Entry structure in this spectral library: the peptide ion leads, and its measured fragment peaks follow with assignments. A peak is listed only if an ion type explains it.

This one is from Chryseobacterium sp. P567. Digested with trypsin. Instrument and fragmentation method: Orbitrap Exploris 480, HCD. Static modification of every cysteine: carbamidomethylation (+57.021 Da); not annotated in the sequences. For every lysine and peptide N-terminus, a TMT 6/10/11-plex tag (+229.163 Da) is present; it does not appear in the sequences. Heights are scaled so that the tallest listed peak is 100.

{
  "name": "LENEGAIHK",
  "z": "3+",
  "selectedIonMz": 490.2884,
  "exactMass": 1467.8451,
  "peaks": [[110.071, 54.8, "imm(H)"], [223.155, 2.3, "internal IH-28"], [230.170, 30.5, "whole tag"], [244.092, 2.8, "internal EN"], [251.150, 3.5, "internal IH"], [257.171, 100.0, "y2^2+"], [313.713, 8.7, "y3^2+"], [315.259, 4.0, "a1"], [343.254, 10.9, "b1"], [349.232, 2.2, "y4^2+"], [376.275, 79.2, "y1"], [377.742, 4.6, "y5^2+"], [444.302, 2.4, "a2"], [472.296, 15.9, "b2"], [484.284, 1.5, "p-18^3+"], [495.322, 3.2, "y2-18"], [499.285, 1.6, "y7^2+"], [513.334, 94.1, "y2"], [547.295, 1.6, "b8^2+"], [563.806, 1.6, "y8^2+"], [586.339, 29.9, "b3"], [626.418, 14.8, "y3"], [687.386, 6.9, "a4"], [697.453, 3.3, "y4"], [715.381, 14.9, "b4"], [744.410, 2.4, "a5"], [754.476, 5.2, "y5"], [755.375, 1.5, "b5-17"], [772.402, 64.2, "b5"], [815.444, 34.9, "a6"], [825.427, 2.2, "b6-18"], [826.414, 2.3, "b6-17"], [843.439, 77.4, "b6"], [928.526, 5.7, "a7"], [956.523, 16.5, "b7"], [997.563, 1.5, "y7"]]
}
Conf.: almost certain

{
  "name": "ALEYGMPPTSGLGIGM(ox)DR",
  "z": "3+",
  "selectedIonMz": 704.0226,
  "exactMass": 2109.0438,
  "peaks": [[136.076, 20.9, "imm(Y)"], [143.118, 4.0, "internal GL-28"], [171.113, 6.8, "internal GL"], [175.119, 17.0, "y1"], [195.113, 4.4, "internal PP"], [199.108, 4.3, "internal PT"], [230.170, 19.9, "whole tag"], [273.212, 4.0, "a1"], [296.160, 6.3, "internal PPT"], [301.207, 9.7, "b1"], [414.292, 10.9, "b2"], [430.204, 5.2, "y4-64"], [494.203, 7.1, "y4"], [515.339, 4.9, "a3"], [528.277, 5.2, "y11-64^2+"], [543.334, 31.3, "b3"], [560.277, 5.5, "y11^2+"], [576.802, 19.5, "y12-64^2+"], [599.799, 3.7, "y12-18^2+"], [600.309, 14.2, "y6-64"], [608.803, 24.4, "y12^2+"], [664.308, 14.5, "y6"], [678.402, 3.9, "a4"], [706.397, 16.7, "b4"], [763.418, 100.0, "b5"], [770.416, 7.1, "y8-64"], [834.410, 5.6, "y8"], [857.442, 10.2, "y9-64"], [866.463, 25.4, "a6"], [894.458, 44.9, "b6"], [921.442, 8.6, "y9"], [958.494, 8.9, "y10-64"], [1022.494, 5.9, "y10"], [1055.547, 24.2, "y11-64"], [1119.546, 9.8, "y11"], [1152.597, 7.7, "y12-64"], [1216.597, 3.9, "y12"]]
}
Conf.: almost certain

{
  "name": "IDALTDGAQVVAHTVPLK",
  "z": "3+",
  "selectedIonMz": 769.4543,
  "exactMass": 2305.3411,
  "peaks": [[110.071, 33.7, "imm(H)"], [181.108, 3.3, "internal AH-28"], [200.103, 2.2, "internal AQ"], [209.103, 5.2, "internal AH"], [221.103, 2.2, "internal HT-18"], [230.170, 11.6, "whole tag"], [239.114, 7.1, "internal HT"], [244.093, 2.2, "internal DGA"], [257.124, 2.1, "internal GAQ"], [274.103, 3.2, "internal TDG"], [292.140, 3.4, "internal AHT-18"], [310.151, 3.6, "internal AHT"], [315.259, 2.7, "a1"], [338.183, 2.1, "internal HTV"], [343.254, 3.5, "b1"], [376.276, 19.1, "y1"], [409.220, 2.6, "internal VAHT"], [453.293, 6.1, "y6-18^2+"], [458.284, 6.5, "b2"], [462.299, 4.7, "y6^2+"], [489.360, 5.1, "y2"], [529.318, 7.7, "b3"], [586.412, 100.0, "y3"], [642.402, 14.8, "b4"], [685.481, 25.1, "y4"], [743.449, 8.2, "b5"], [760.916, 4.7, "b13^2+"], [763.452, 2.3, "p-18^3+"], [763.785, 5.9, "p-17^3+"], [786.528, 19.7, "y5"], [802.432, 9.1, "b14-18^2+"], [811.441, 4.3, "b14^2+"], [811.941, 4.8, "b14^2+ isotope"], [851.969, 2.1, "b15-18^2+"], [852.469, 3.3, "b15-17^2+"], [858.475, 16.1, "b6"], [905.577, 2.5, "y6-18"], [915.497, 13.7, "b7"], [923.587, 9.7, "y6"], [958.542, 2.2, "a8"], [976.612, 2.5, "y7-18"], [986.534, 19.0, "b8"], [994.624, 8.1, "y7"], [1086.598, 2.9, "a9"], [1093.690, 3.7, "y8"], [1114.594, 24.1, "b9"], [1213.662, 10.8, "b10"], [1312.731, 9.6, "b11"], [1383.769, 12.1, "b12"]]
}
Conf.: almost certain

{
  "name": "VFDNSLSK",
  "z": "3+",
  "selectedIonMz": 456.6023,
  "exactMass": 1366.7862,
  "peaks": [[120.081, 12.1, "imm(F)"], [173.128, 5.6, "internal SL-28"], [201.123, 3.5, "internal SL"], [230.170, 48.9, "whole tag"], [301.243, 5.4, "a1"], [329.238, 19.1, "b1"], [376.276, 38.8, "y1"], [445.296, 3.0, "y2-18"], [463.308, 100.0, "y2"], [476.307, 16.9, "b2"], [558.384, 2.7, "y3-18"], [576.391, 13.9, "y3"], [591.333, 47.5, "b3"], [663.426, 2.6, "y4"], [677.382, 4.1, "a4"], [705.376, 30.7, "b4"], [764.414, 13.2, "a5"], [774.397, 16.1, "b5-18"], [792.408, 20.8, "b5"]]
}
Conf.: almost certain

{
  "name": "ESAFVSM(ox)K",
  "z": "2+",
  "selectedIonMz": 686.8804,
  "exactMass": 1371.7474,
  "peaks": [[230.170, 9.3, "whole tag"], [331.217, 2.5, "a1"], [359.212, 5.0, "b1"], [376.275, 3.9, "y1"], [446.244, 2.7, "b2"], [459.312, 2.4, "y2-64"], [489.286, 1.8, "a3"], [517.281, 3.7, "b3"], [546.344, 5.4, "y3-64"], [610.341, 1.8, "y3"], [636.354, 4.8, "a4"], [645.414, 2.2, "y4-64"], [654.881, 100.0, "p-64^2+"], [664.349, 6.0, "b4"], [735.421, 2.2, "a5"], [763.417, 5.3, "b5"], [792.479, 2.7, "y5-64"], [822.450, 1.7, "a6"], [850.447, 2.6, "b6"], [863.516, 1.5, "y6-64"], [950.547, 4.3, "y7-64"]]
}
Conf.: almost certain